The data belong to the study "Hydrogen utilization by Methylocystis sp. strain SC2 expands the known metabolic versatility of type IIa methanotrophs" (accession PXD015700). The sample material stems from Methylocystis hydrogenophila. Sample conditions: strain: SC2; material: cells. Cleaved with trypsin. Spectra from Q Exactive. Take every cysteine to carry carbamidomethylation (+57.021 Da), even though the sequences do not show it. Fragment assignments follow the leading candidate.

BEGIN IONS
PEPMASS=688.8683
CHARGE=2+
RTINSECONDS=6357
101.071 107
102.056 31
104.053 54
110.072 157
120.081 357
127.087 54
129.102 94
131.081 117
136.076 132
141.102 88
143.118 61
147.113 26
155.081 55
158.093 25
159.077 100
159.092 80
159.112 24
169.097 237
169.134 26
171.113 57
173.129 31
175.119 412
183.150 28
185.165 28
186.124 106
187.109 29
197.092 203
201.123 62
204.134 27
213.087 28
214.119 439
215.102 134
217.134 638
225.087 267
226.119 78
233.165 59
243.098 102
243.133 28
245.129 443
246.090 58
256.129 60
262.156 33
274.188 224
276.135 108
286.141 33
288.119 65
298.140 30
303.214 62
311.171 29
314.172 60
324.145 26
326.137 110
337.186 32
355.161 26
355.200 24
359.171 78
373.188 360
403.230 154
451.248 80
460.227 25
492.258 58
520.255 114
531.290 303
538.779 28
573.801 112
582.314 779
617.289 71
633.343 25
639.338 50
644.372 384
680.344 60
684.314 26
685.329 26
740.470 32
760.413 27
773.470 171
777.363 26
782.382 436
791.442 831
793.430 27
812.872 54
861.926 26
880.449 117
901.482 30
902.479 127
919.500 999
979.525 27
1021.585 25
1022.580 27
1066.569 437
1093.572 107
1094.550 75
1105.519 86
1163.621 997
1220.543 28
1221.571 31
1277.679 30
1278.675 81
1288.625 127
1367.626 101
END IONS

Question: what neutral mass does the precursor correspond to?
A neutral mass of 1375.722 Da follows from (m/z − 1.00728) × 2.

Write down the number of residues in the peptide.
Residues: 11.

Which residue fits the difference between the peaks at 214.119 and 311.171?
Gap of 97.052 observed, consistent with residue mass 97.053 for proline (P).

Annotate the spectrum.
y1 at 175.119 | y2 at 274.188 | y3 at 403.230 | y4 at 531.290 | y5 at 644.372 | y6 at 791.442 | y7 at 919.500 | y8 at 1066.569 | y9 at 1163.621 | y9^2 at 582.314 | y10^2 at 639.338 | b2 at 214.119 | b3 at 311.171 | y1-NH3 at 158.093 | y7-H2O at 901.482 | y7-NH3 at 902.479 | y7-H2O^2 at 451.248 | y9-NH3^2 at 573.801 | b2-NH3 at 197.092 | a2 at 186.124 | internal PF-CO at 217.134 | internal PF at 245.129 | internal FQ at 276.135 | internal NPF at 359.171 | internal PFQ at 373.188 | internal PFQF at 520.255 | internal PFQFL at 633.343 | immonium Q at 101.071 | immonium E at 102.056 | immonium F at 120.081

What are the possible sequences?
VNPFQFLQEVR (prob. 99%)

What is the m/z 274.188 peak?
m/z 274.188 is identified as y2, representing the last 2 residues (VR), charge 1+.

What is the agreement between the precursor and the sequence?
Error -2.0 ppm vs. calculated m/z 688.8697.